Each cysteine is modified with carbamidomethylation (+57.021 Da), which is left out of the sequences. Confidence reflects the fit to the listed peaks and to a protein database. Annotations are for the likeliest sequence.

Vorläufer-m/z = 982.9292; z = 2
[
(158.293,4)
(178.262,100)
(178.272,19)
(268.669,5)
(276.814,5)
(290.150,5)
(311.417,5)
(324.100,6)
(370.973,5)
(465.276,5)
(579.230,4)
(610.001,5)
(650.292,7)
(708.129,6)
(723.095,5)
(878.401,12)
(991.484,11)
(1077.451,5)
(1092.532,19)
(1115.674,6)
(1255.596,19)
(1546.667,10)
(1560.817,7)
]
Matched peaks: {"y5": 650.292, "y7": 878.401, "y8": 991.484, "y9": 1092.532, "y10": 1255.596, "y12": 1546.667, "b3": 290.150}
Call: AAFECMYTLLDSCLDR, probability 99%
Calculated mass: 1963.8478 Da
Precursor mass error: -2.0 ppm
Explained intensity: 30%
Cleavages seen: 7 of 15
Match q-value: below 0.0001
From protein: Cullin associated and neddylation dissociated 1 (CAND1, A0A096MU71)
Position in protein: 1084-1099
Neutral mass: 1963.844 Da

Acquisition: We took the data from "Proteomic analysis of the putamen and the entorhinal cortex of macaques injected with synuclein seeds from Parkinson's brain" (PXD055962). Recorded for this sample: organism: Papio (baboon). Enzyme: trypsin. Measured on Orbitrap Fusion Lumos (HCD).